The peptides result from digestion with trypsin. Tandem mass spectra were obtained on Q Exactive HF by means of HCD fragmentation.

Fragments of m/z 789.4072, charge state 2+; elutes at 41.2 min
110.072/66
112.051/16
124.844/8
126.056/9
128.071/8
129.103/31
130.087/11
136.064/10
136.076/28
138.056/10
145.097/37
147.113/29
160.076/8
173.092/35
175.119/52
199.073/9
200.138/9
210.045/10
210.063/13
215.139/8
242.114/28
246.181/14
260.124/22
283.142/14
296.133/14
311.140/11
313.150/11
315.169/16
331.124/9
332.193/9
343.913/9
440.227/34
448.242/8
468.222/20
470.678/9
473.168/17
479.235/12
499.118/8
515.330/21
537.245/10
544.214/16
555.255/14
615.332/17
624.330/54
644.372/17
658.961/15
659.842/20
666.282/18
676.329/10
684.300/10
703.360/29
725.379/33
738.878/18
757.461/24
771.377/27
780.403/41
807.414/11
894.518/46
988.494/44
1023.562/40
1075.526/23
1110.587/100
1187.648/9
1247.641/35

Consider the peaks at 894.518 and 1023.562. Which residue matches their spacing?
Gap 129.044: glutamate (E), residue mass 129.043.

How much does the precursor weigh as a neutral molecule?
The neutral mass is 1576.800 Da, from (m/z − 1.00728) × 2.

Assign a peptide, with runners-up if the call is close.
* TASAHSEHLEQVIR | 99%

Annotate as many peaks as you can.
110.072 (Imm-H); 145.097 (a2+); 173.092 (b2+); 175.119 (y1+); 242.114 (b3-H2O+); 260.124 (b3+); 296.133 (internal-SAH); 313.150 (b4-H2O+); 440.227 (a5+); 468.222 (b5+); 515.330 (y4+); 537.245 (b6-H2O+); 555.255 (b6+); 615.332 (y10-H2O++); 624.330 (y10++); 644.372 (y5+); 659.842 (y11++); 666.282 (b7-H2O+); 684.300 (b7+); 703.360 (y12++); 738.878 (y13++); 757.461 (y6+); 780.403 (prec-H2O++); 894.518 (y7+); 1023.562 (y8+); 1110.587 (y9+); 1247.641 (y10+)

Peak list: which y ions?
y1, y4, y5, y6, y7, y8, y9, y10, y11, y12 and y13.

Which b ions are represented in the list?
b2, b3, b5, b6 and b7.

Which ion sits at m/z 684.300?
That's b7+ at m/z 684.300, in other words the first 7 residues (TASAHSE), charge 1+.